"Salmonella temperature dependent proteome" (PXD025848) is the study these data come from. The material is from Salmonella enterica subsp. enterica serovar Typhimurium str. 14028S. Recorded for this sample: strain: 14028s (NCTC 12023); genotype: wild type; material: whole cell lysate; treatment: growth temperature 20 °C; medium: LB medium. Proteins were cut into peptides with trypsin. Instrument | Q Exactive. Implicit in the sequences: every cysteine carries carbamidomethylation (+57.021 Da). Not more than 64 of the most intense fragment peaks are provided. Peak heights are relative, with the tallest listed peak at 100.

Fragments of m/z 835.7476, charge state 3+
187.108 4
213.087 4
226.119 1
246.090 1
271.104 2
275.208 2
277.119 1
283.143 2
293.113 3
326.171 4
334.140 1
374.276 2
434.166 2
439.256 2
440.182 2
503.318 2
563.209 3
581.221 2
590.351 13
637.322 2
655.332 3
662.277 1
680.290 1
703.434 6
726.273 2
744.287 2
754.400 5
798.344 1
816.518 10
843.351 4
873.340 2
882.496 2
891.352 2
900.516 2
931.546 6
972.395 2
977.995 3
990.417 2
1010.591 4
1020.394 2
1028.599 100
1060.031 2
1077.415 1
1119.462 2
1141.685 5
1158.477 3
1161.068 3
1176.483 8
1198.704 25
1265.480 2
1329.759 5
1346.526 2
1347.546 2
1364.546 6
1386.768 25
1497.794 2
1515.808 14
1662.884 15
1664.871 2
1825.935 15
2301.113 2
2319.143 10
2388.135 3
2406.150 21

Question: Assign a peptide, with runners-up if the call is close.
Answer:
* VSGGSYEYFEGMGLPDLISEVKK (prob. 0.99)

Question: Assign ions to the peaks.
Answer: 187.108 is b2; 213.087 is internal PD; 226.119 is b3-18; 246.090 is internal GMG; 275.208 is y2; 277.119 is internal FE; 283.143 is b4-18; 293.113 is internal YE; 326.171 is internal LPD; 334.140 is internal FEG; 374.276 is y3; 439.256 is internal LPDL; 440.182 is internal EYF; 503.318 is y4; 590.351 is y5; 655.332 is internal PDLISE; 662.277 is b7-18; 680.290 is b7; 703.434 is y6; 816.518 is y7; 843.351 is b8; 931.546 is y8; 977.995 is y17^2; 990.417 is b9; 1010.591 is y9-18; 1028.599 is y9; 1119.462 is b10; 1141.685 is y10; 1158.477 is b11-18; 1176.483 is b11; 1198.704 is y11; 1346.526 is b13-18; 1364.546 is b13; 1386.768 is y13; 1497.794 is y14-18; 1515.808 is y14; 1662.884 is y15; 1825.935 is y16; 2301.113 is y21-18; 2388.135 is y22-18; 2406.150 is y22